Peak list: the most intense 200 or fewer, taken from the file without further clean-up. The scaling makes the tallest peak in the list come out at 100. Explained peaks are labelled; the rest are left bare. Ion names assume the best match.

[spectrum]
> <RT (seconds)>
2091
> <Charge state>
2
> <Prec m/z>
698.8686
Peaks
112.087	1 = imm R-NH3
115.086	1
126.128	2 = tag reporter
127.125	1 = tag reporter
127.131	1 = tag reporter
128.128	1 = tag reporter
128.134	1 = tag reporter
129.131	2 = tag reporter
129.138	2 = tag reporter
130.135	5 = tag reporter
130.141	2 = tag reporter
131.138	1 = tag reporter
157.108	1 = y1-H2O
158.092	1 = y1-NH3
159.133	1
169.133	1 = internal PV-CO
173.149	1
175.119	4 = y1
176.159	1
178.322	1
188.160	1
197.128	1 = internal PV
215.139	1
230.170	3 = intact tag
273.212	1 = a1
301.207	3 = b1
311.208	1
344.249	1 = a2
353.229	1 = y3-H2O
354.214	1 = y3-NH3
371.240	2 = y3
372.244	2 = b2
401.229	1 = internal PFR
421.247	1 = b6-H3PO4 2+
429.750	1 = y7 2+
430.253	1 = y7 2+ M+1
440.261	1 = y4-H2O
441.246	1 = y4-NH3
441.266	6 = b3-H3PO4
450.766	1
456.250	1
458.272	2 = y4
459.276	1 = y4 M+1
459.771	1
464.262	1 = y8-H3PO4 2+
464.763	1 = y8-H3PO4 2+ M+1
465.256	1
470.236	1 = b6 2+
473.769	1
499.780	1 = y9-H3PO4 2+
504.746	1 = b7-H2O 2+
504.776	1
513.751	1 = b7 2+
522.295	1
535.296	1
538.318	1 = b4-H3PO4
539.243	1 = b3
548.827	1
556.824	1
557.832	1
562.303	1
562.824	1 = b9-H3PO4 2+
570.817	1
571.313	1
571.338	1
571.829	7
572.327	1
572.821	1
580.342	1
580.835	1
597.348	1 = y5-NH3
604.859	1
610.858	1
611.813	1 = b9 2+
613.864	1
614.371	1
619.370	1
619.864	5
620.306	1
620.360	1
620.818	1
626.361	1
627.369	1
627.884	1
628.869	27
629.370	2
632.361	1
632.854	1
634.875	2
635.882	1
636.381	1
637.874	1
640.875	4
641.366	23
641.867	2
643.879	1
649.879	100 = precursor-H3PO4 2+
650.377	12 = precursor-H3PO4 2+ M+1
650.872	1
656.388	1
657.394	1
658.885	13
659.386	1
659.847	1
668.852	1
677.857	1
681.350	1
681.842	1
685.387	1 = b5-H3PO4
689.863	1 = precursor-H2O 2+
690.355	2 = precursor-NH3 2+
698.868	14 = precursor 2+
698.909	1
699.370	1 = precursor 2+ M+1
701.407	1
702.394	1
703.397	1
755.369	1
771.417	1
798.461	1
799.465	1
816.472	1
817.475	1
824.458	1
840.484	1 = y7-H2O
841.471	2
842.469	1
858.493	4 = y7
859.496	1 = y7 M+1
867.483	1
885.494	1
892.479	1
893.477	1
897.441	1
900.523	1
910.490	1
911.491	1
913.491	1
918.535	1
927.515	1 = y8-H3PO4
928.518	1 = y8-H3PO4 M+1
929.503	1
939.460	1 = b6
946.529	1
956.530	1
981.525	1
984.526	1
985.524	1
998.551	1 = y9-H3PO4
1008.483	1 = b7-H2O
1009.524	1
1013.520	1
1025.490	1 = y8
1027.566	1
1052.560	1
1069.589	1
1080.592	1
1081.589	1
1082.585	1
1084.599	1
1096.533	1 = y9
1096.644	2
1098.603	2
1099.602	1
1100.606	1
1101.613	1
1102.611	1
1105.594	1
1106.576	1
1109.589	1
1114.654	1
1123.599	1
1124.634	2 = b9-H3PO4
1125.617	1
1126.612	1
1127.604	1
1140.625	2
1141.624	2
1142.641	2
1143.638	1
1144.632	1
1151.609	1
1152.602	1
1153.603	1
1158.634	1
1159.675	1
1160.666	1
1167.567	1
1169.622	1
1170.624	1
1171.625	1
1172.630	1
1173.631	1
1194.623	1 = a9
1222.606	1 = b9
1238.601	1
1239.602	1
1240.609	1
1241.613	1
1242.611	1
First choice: [TMT6plex]-AAS[Phospho]PFRSPVR (confidence 99%)
Molecular formula: C56[13C]4H99N17[15N]O18P | Mass error: -0.0 ppm | Bond coverage: 6 of 9 | Protein: BAG family molecular chaperone regulator 3 (Bag3, Q9JLV1) | Location: 268-277 | Protein's organism: Mus musculus | Measured neutral mass: 1395.723 Da | Order not fixed by the main ion series: P4-R6, P8-V9

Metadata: The sample derives from Mus musculus. Conditions of this sample: strain: C57BL/6J; material: quadriceps muscle; extract: TiO2 phosphopeptide enrichment (acetyl-lysine flow-through); sex: female; mixed groups: young, aged, aged + Corylin, pooled reference. Proteins were proteolysed with trypsin. Measurements were performed with Orbitrap Fusion Lumos as the instrument.